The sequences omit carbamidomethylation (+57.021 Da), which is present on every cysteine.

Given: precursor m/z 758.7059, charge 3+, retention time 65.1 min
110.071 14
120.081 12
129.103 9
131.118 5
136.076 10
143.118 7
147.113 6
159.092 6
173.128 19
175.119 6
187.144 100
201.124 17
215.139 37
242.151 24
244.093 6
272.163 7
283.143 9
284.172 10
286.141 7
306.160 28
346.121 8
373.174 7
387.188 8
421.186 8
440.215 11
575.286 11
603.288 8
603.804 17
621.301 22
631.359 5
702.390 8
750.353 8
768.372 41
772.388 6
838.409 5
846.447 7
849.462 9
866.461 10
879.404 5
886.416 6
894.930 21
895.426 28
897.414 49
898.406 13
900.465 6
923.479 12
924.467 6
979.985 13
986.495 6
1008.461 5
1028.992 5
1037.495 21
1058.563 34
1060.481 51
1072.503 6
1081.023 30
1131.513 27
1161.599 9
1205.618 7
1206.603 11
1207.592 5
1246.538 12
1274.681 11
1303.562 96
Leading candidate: ISDGINMNSHQEVFASLFHK (prob. 0.99)
Modified residues: none; Formula: C100H152N28O31S; Theoretical neutral mass: 2273.0899 Da; Mass error: +2.6 ppm; Intensity explained: 25%; Species: Mus musculus; Observed mass: 2273.096 Da; Stretches of unproven order: N6-M7, N8-V13, S16-F18
Fragment matches:
147.113  y1+
284.172  y2+
631.359  y5+
702.390  y6+
849.462  y7+
772.388  y13++
894.930  y15++
979.985  y17++
1037.495  y18++
1081.023  y19++
201.124  b2+
373.174  b4+
129.103  y1-H2O+
886.416  y15-NH3++
1028.992  y18-NH3++
1072.503  y19-NH3++
173.128  a2+
286.141  int(DGI)
110.071  imm(H)
120.081  imm(F)
895.426  y15++ M+1
Apparently also in the isolation window: TLGDAYEFTVDMR, charge 2, m/z 759.35; its peaks: y1+ 175.119, b2+ 215.139, b3+ 272.163, y2+ 306.160, b4+ 387.188, y3+ 421.186, y5+ 621.301, y6+ 768.372, y7+ 897.414, y8+ 1060.481, y9+ 1131.513, y10+ 1246.538, y11+ 1303.562

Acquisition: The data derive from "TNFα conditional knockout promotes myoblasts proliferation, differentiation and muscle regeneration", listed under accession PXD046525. Biological source: Mus musculus. Sample details: material: primary myoblasts; genotype: floxed control (Tnf flox); time: 2 days differentiation; extract: cytoplasmic protein fraction. The proteins had been digested by trypsin. Tandem mass spectra were obtained on Orbitrap Exploris 480 by means of HCD fragmentation.